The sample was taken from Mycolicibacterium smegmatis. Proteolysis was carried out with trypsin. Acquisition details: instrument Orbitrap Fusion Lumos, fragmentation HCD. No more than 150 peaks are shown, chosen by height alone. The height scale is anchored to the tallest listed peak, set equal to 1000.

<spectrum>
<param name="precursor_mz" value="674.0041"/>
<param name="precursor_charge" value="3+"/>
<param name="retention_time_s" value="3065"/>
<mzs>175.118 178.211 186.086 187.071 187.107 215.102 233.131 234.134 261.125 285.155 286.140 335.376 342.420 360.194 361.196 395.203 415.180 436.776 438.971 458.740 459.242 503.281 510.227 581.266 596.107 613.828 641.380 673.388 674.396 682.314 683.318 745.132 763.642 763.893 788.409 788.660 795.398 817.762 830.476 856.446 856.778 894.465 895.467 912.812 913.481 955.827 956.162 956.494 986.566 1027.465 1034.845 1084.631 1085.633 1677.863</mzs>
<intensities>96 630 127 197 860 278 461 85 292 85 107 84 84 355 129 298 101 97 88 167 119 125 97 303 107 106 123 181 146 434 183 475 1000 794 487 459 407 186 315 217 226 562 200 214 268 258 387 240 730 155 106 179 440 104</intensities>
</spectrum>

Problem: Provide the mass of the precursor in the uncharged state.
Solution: By the relation M = (m/z − 1.00728) × 3, M is 2018.990 Da.

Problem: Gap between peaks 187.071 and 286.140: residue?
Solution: The match is valine (V): gap 99.069, residue mass 99.068.

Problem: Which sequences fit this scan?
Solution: DAVELGQDQAVVLTADGYR
Probability correct: 99%

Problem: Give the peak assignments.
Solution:
y1: 175.118
b2: 187.071
b3: 286.140
y3: 395.203
b4: 415.180
y4: 510.227
y5: 581.266
y6: 682.314
y6 isotope: 683.318
y7: 795.398
y8: 894.465
y8 isotope: 895.467
b10: 1027.465

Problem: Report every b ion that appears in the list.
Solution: b2, b3, b4 and b10.

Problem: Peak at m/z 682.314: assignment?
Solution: Identity of m/z 682.314: y6 - the last 6 residues (TADGYR), charge 1+.

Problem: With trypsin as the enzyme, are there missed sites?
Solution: There are none.